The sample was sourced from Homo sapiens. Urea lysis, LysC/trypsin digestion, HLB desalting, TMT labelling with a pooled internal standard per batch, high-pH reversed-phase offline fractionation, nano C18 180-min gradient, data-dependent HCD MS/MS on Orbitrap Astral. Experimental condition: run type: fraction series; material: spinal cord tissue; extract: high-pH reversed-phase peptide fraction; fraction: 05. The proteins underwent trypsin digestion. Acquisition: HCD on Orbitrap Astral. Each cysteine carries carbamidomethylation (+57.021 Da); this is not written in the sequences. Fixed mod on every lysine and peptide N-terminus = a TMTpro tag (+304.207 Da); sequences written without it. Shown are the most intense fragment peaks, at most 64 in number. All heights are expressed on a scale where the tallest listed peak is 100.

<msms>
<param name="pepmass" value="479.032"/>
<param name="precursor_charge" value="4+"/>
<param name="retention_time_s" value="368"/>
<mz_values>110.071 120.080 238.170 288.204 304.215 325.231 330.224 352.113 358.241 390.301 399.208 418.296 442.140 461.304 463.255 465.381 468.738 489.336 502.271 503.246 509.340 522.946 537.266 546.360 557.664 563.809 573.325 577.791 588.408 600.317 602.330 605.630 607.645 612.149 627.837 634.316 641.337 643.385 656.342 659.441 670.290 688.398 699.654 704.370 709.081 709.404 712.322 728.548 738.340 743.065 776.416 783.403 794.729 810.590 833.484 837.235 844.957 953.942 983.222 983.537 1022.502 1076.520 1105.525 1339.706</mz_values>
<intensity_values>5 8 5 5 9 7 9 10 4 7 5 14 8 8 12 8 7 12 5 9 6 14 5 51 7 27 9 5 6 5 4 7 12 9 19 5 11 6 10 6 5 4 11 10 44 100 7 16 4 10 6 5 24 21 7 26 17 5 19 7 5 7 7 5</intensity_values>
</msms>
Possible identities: {"LAGIQEFQDKR": 0.99}
PTMs: only the fixed ones; Elemental formula: C73[13C]14H143N19[15N]4O24; Calculated mass: 1912.1027 Da; Matched intensity: 22%; Bonds covered: 6 of 10; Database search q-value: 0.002; Protein's organism: Homo sapiens; Precursor neutral mass: 1912.099 Da; Residues whose order the peaks leave open: E6-D9, K10-R11
Ion assignments:
120.080 F immonium
304.215 y2^2
390.301 a1
418.296 b1
489.336 b2
546.360 b3
563.809 y6^2
627.837 y7^2
659.441 b4
704.370 y9-NH3^2
833.484 y4-NH3